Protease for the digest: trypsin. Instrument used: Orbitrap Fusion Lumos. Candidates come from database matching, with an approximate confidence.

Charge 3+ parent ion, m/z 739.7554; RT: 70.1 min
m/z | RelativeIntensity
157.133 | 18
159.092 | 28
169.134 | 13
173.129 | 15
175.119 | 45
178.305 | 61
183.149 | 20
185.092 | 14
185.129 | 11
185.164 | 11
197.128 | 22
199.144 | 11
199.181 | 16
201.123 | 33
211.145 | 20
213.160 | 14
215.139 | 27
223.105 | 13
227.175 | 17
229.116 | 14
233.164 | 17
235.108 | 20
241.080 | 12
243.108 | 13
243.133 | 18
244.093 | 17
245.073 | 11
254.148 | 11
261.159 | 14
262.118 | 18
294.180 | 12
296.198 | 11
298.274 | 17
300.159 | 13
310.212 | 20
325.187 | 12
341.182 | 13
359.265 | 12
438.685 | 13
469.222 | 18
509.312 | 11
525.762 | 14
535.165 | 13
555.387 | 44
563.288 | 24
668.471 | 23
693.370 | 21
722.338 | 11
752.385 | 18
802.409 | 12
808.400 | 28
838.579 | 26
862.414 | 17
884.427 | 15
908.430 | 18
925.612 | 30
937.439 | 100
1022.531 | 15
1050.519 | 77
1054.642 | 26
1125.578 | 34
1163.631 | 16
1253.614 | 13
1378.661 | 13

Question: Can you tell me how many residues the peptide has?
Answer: 20 residues in total.

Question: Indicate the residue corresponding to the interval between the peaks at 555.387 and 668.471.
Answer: The peaks are 113.084 apart, matching leucine or isoleucine (L/I) with residue mass 113.084.

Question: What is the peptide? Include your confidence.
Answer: DRNPPIDELIESGILPVLVK
Confidence: confident, 99%

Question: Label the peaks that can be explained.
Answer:
359.27 → y3
555.39 → y5
668.47 → y6
838.58 → y8
925.61 → y9
1054.64 → y10
693.37 → b6
808.40 → b7
937.44 → b8
469.22 → b8^2+
1050.52 → b9
525.76 → b9^2+
1022.53 → a9
310.21 → internal-LPV

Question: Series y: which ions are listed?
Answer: y3, y5, y6, y8, y9 and y10.